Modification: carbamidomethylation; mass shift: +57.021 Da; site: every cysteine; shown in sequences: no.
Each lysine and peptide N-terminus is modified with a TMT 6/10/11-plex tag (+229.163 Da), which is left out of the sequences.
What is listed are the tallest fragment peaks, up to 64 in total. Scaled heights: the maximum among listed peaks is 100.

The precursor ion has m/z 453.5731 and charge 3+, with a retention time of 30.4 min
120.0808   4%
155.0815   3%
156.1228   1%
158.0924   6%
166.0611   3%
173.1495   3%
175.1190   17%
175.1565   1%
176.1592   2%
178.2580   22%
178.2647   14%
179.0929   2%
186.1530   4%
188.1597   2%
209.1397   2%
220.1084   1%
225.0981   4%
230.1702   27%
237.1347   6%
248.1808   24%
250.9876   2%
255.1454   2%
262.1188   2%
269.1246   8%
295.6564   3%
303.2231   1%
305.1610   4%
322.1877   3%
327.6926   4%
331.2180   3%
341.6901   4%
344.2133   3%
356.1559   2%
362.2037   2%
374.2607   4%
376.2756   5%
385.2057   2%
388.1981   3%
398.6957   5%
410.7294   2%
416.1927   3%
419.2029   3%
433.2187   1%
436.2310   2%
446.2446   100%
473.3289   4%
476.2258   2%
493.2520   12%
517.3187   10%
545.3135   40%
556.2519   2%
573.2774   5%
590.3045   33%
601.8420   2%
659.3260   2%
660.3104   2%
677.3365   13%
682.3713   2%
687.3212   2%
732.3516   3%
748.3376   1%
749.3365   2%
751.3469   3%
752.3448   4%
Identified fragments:
mz,ion
175.1190,y1 +R
322.1877,y2 +F
436.2310,y3 +N
493.2520,y4 +G
590.3045,y5 +P
295.6564,y5++
677.3365,y6 +S
331.2180,b1 +T
446.2446,b2 +D
545.3135,b3 +V
682.3713,b4 +H
341.6901,b4++
385.2057,b5++ +S
158.0924,y1-NH3
305.1610,y2-NH3
419.2029,y3-NH3
476.2258,y4-NH3
573.2774,y5-NH3
659.3260,y6-H2O
660.3104,y6-NH3
398.6957,y7-H2O++
303.2231,a1
517.3187,a3
155.0815,int. PG
209.1397,int. VH-CO
225.0981,int. HS
237.1347,int. VH
262.1188,int. NF
269.1246,int. PGN
356.1559,int. SPGN
416.1927,int. PGNF
120.0808,immonium F
230.1702,cleaved tag
Top hit: TDVHSPGNFR (0.99)
Mods: only the fixed ones | Molecular formula: C56[13C]4H92N17[15N]O18 | Theoretical neutral mass: 1357.6942 Da | Bond coverage: 9 of 9 | Precursor neutral mass: 1357.697 Da

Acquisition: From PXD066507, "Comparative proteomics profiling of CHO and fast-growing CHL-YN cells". The origin of the sample is Cricetulus griseus. The sample: tmt channels: CHO-K1-IgG cells, CHL-YN-IgG cells, lung tissue (triplicates); fraction: 23. The proteins were cleaved with trypsin. MS/MS on Orbitrap Fusion Lumos, fragmentation by HCD.